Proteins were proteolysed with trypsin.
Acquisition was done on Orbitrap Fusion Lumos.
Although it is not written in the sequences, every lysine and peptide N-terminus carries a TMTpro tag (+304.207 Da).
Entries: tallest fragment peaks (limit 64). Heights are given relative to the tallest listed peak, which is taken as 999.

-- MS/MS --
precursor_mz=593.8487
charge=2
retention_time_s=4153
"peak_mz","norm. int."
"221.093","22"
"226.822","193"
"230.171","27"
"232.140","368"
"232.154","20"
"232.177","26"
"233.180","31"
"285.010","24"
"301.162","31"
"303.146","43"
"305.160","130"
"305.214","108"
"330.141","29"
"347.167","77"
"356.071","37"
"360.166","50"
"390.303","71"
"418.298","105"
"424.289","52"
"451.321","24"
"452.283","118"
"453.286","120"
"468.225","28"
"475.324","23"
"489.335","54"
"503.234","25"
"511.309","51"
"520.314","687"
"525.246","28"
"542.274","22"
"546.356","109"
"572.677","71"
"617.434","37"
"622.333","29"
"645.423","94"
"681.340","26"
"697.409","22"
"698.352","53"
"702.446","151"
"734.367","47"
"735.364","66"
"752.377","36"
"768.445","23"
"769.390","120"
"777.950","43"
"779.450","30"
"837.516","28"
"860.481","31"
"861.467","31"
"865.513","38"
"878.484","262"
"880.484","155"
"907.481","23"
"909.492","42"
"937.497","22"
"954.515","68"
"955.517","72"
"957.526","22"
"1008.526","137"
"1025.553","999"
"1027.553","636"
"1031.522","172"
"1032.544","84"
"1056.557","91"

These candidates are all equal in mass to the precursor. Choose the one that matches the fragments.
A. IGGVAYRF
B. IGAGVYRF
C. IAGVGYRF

IAGVGYRF, option C. Ion types: b and y; matched: 6 for A, 7 for B and 10 for C.

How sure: 0.99
Ions assigned: 542.274 [y4], 698.352 [y6], 769.390 [y7], 418.298 [b1], 489.335 [b2], 546.356 [b3], 645.423 [b4], 702.446 [b5], 865.513 [b6], 511.309 [b7 2+], 305.160 [y2-NH3], 468.225 [y3-NH3], 525.246 [y4-NH3], 681.340 [y6-NH3], 752.377 [y7-NH3], 390.303 [a1], 617.434 [a4], 837.516 [a6], 305.214 [cleaved tag]